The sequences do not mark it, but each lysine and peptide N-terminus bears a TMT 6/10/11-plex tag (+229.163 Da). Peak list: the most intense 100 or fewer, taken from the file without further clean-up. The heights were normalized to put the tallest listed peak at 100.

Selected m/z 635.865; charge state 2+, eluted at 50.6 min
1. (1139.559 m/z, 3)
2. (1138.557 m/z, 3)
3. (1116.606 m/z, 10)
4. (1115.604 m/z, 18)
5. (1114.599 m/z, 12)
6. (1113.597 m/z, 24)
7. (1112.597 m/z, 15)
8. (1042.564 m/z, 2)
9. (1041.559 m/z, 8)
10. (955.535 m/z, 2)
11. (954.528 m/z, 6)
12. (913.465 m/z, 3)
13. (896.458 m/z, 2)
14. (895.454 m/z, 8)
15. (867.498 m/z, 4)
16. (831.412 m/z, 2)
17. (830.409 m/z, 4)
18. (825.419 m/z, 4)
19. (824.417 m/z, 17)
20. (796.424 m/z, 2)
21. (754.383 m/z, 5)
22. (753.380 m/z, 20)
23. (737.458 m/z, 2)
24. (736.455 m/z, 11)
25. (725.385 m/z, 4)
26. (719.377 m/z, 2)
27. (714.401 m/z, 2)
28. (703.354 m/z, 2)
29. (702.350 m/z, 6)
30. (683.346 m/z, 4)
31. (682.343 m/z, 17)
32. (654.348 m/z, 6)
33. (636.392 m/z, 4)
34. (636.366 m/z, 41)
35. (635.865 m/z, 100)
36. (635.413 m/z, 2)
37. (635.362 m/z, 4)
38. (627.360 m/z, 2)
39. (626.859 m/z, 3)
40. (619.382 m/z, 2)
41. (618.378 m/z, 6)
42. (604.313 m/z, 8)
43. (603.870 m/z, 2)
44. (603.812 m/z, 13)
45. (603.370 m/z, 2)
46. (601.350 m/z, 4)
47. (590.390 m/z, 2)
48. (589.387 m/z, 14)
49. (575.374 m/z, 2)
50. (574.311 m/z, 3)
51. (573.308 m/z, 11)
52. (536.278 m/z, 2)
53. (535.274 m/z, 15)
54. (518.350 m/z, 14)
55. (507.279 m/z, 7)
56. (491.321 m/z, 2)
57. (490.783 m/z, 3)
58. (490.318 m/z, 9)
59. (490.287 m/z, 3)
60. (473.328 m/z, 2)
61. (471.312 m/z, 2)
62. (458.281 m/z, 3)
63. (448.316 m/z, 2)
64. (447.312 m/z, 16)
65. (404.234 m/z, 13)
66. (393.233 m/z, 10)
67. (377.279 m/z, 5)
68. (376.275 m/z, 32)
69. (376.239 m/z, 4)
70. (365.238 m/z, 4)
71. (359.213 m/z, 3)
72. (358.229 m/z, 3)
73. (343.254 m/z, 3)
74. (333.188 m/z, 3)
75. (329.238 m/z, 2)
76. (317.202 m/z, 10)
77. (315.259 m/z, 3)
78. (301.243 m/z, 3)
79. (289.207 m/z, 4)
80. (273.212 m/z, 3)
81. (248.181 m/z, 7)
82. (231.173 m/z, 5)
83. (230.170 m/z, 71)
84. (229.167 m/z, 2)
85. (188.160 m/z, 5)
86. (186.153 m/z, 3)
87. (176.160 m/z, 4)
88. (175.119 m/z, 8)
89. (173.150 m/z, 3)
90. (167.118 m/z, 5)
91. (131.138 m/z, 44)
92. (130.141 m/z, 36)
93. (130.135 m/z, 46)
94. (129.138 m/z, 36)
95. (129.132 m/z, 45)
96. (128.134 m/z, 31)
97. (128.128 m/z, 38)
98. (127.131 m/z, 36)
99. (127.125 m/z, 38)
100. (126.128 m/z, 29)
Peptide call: SSMFAAAK
Estimated confidence: 99%
Modified residues: only the fixed ones | Chemical formula: C51[13C]8H97N11[15N]2O15S | Calculated mass: 1269.7157 Da | Explained intensity: 75% | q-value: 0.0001 | Residues the ladder does not order: none
Assignments: precursor++ = 635.865, whole tag = 230.170, tag reporter = 130.135, tag reporter = 129.132, tag reporter = 131.138, precursor++ M+1 = 636.366, tag reporter = 127.125, tag reporter = 128.128, tag reporter = 130.141, tag reporter = 127.131, tag reporter = 129.138, y1 = 376.275, tag reporter = 128.134, tag reporter = 126.128, b5 = 753.380, b6 = 824.417, b4 = 682.343, y2 = 447.312, b3 = 535.274, y3 = 518.350, y4 = 589.387, b2 = 404.234, y5 = 736.455, b1 = 317.202, b7 = 895.454, a3 = 507.279, a4 = 654.348, y7 = 954.528, whole tag M+1 = 231.173, y1 M+1 = 377.279, b5 M+1 = 754.383, a1 = 289.207, y6 = 867.498, a2 = 376.239, b6 M+1 = 825.419, a5 = 725.385, b4 M+1 = 683.346, precursor-H2O++ = 626.859, y4 M+1 = 590.390, a6 = 796.424, y5 M+1 = 737.458, y2 M+1 = 448.316, b7 M+1 = 896.458, b3 M+1 = 536.278, precursor-H2O++ M+1 = 627.360, y7 M+1 = 955.535

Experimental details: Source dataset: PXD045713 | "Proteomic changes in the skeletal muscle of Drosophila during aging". This sample is of Drosophila melanogaster origin. Sample conditions: run type: fraction series; strain: w1118; material: thorax (skeletal muscle), male; mixed conditions: age 1 week and 8 weeks; fraction: 6. Proteins were proteolysed with trypsin. Mass spectrometer Orbitrap Fusion, fragmentation HCD.